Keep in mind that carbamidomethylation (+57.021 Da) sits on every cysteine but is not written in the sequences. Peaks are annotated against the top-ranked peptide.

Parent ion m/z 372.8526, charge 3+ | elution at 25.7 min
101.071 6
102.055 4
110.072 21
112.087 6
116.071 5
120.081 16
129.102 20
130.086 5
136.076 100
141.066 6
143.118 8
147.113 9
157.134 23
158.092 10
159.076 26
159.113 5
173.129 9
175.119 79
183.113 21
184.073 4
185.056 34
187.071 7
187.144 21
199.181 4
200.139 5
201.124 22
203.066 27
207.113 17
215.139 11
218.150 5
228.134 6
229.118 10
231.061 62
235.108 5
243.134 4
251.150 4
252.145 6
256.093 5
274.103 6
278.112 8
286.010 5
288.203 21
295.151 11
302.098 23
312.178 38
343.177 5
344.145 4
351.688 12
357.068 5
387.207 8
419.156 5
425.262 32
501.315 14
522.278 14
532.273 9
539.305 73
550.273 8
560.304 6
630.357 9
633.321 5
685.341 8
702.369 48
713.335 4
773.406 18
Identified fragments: 175.119 y1; 312.178 y2; 425.262 y3; 539.305 y4; 702.369 y5; 351.688 y5^2; 773.406 y6; 387.207 y6^2; 229.118 b2; 344.145 b3; 158.092 y1-17; 295.151 y2-17; 522.278 y4-17; 685.341 y5-17; 343.177 y5-17^2; 201.124 a2; 159.076 internal DA-28; 187.071 internal DA; 200.139 internal NL-28; 203.066 internal DD-28; 207.113 internal AY-28; 228.134 internal NL; 231.061 internal DD; 235.108 internal AY; 251.150 internal LH; 278.112 internal YN; 302.098 internal DDA; 110.072 imm. H; 112.087 imm. R-17; 136.076 imm. Y
Possible identities:
1) LDDAYNLHR (confidence 99%)
Molecular formula: C48H73N15O16 | Bonds covered: 7 of 8 | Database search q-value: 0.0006 | Observed mass: 1115.536 Da | Order not shown by the fragments: L1-D2

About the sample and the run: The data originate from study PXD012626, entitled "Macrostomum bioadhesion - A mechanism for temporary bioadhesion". The sample derives from Macrostomum lignano. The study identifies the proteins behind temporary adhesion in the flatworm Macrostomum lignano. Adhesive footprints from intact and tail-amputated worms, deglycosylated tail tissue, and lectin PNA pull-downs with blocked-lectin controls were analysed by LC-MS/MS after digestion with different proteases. The proteins underwent trypsin digestion. MS2 spectra: HCD, acquired on Q Exactive.